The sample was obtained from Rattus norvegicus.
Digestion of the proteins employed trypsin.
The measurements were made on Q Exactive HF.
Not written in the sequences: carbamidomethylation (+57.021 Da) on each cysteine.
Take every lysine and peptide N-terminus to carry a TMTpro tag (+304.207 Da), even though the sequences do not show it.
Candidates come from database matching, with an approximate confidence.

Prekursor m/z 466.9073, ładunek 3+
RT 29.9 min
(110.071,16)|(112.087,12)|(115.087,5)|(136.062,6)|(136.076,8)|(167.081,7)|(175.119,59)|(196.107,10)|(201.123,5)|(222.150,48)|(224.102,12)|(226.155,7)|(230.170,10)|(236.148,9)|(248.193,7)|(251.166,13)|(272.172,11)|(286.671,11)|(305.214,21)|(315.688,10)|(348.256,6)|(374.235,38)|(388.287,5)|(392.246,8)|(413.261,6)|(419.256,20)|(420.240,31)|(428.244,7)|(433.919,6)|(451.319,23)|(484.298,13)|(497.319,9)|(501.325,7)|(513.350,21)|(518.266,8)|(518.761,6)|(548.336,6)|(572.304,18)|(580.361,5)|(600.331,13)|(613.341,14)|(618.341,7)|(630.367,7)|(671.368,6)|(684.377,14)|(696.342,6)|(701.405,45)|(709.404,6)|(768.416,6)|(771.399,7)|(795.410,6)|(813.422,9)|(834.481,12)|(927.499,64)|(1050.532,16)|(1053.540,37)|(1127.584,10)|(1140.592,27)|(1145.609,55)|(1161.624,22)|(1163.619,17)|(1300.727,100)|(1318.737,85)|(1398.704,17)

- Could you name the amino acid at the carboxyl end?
  Arginine [R].

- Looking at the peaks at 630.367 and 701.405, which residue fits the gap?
  The distance between the peaks is 71.038, which fits the residue mass of alanine (A), 71.037.

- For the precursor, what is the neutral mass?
  1397.700 Da = 3 × (m/z − 1.00728).

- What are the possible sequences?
  S(+79.97)PEAEAVRR
Estimated confidence: firm, 99%

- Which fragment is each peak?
  927.499 = y8, 175.119 = y1, 701.405 = y6, 305.214 = intact tag, 1398.704 = precursor, 684.377 = y6-NH3, 613.341 = y5-NH3, 600.331 = b3-H3PO4, 251.166 = y4^2+, 484.298 = y4-NH3, 112.087 = imm(R-NH3), 315.688 = y5^2+, 813.422 = y7-NH3, 630.367 = y5, 501.325 = y4, 671.368 = b4-H3PO4, 413.261 = y3-NH3